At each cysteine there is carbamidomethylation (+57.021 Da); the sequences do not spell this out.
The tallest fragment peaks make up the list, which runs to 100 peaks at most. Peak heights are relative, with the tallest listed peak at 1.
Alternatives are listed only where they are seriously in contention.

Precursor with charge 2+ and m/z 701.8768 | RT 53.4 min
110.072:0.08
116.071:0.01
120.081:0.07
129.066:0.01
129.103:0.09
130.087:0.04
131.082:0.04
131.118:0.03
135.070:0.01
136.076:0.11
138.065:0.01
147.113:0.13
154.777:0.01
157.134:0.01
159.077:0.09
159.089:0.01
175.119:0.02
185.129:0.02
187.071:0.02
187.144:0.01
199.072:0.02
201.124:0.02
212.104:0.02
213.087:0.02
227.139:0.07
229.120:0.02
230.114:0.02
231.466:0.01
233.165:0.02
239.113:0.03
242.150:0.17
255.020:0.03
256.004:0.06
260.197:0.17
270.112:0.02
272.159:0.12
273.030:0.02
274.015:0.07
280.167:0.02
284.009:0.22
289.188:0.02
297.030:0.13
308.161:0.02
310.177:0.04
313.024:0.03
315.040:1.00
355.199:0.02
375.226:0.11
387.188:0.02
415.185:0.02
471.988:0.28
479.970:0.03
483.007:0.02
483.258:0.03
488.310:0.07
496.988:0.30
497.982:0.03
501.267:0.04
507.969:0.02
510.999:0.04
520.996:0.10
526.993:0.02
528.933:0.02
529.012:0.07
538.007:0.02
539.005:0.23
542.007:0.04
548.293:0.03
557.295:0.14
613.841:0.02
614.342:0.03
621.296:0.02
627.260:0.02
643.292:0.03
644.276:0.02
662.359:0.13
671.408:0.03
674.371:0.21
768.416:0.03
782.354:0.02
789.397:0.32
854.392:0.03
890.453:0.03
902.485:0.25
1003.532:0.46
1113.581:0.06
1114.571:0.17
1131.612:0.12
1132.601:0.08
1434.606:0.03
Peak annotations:
| m/z | ion |
|---|---|
| 147.11 | y1 |
| 260.20 | y2 |
| 375.23 | y3 |
| 488.31 | y4 |
| 674.37 | y6 |
| 789.40 | y7 |
| 902.49 | y8 |
| 1003.53 | y9 |
| 159.08 | b2 |
| 272.16 | b3 |
| 501.27 | b5 |
| 614.34 | b6 |
| 129.10 | y1-H2O |
| 130.09 | y1-NH3 |
| 1113.58 | y10-H2O |
| 1114.57 | y10-NH3 |
| 557.30 | y10-H2O^2+ |
| 613.84 | y11-H2O^2+ |
| 483.26 | b5-H2O |
| 131.08 | a2 |
| 387.19 | internal-TLDG |
| 415.19 | internal-LDGE |
Rank 1: SAIQTLDGEIDLK
Certainty: 0.99
Mods: none; Chemical formula: C60H103N15O23; Calculated monoisotopic mass: 1401.7351 Da; Share of listed intensity explained: 38%; Backbone bonds with an ion: 10 of 12; Order taken from the database: S1-A2, G8-E9

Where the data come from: The sample comes from Homo sapiens. Ions fragmented via HCD.